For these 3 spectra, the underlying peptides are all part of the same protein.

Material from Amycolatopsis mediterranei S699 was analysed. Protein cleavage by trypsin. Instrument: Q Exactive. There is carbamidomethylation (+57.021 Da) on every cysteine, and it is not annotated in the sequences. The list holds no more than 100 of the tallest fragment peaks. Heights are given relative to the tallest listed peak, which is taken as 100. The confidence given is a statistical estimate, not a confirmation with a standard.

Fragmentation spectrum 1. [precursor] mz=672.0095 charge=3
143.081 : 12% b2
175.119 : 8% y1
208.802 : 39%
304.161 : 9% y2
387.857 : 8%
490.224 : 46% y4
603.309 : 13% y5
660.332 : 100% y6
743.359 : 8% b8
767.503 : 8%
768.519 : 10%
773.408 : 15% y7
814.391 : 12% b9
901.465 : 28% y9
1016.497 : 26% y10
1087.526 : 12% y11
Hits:
1. AAAEDITAALADGALGLGEER (prob. 0.99)

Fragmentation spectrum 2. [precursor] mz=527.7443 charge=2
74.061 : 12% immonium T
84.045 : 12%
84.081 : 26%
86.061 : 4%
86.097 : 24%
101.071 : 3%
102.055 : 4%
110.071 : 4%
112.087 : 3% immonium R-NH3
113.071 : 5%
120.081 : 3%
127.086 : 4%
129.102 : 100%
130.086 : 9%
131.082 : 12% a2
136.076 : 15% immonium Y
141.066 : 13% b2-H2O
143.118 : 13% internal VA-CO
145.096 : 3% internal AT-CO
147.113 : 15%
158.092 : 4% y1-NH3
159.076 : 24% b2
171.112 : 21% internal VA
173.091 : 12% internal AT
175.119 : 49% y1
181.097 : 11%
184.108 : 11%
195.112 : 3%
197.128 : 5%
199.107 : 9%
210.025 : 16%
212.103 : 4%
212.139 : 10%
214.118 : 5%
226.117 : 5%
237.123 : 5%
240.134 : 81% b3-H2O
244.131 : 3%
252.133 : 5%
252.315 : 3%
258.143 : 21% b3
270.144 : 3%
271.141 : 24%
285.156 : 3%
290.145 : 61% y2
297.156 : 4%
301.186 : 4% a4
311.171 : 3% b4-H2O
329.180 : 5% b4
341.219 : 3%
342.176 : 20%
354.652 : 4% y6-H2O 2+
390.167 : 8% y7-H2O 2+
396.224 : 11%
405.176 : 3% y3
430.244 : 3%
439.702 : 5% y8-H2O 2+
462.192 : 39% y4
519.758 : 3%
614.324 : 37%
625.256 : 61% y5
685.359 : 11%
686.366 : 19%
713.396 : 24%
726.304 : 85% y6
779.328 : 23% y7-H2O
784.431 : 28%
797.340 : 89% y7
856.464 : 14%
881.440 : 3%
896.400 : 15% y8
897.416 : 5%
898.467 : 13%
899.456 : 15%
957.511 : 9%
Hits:
1. GTVATYGDDR (prob. 0.99)

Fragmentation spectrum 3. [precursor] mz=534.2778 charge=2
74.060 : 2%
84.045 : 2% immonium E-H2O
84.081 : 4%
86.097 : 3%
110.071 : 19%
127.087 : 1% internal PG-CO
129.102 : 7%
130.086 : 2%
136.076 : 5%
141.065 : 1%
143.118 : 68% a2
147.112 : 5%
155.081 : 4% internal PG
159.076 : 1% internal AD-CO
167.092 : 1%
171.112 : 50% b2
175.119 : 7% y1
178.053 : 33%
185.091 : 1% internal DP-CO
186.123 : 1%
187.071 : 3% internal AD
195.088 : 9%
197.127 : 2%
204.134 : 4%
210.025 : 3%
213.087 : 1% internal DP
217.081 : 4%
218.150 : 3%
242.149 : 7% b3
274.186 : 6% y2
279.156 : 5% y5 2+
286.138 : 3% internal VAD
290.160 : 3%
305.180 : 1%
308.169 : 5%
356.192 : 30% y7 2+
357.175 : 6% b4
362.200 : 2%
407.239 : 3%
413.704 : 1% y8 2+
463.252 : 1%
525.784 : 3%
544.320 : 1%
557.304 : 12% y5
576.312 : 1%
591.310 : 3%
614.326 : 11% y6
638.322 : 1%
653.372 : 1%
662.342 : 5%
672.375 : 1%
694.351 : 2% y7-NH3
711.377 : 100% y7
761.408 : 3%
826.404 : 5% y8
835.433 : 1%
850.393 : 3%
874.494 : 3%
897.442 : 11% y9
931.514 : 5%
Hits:
1. AVADPGPGEVR (prob. 0.99)

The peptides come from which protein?
NADPH:quinone reductase and related Zn-dependent oxidoreductase (RAM_22715, A0A9R0NYL4).

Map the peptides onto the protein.
AVADPGPGEVR (21-31), GTVATYGDDR (247-256), AAAEDITAALADGALGLGEER (290-310).

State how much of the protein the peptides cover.
The covered part amounts to 42 of 345 residues (12%).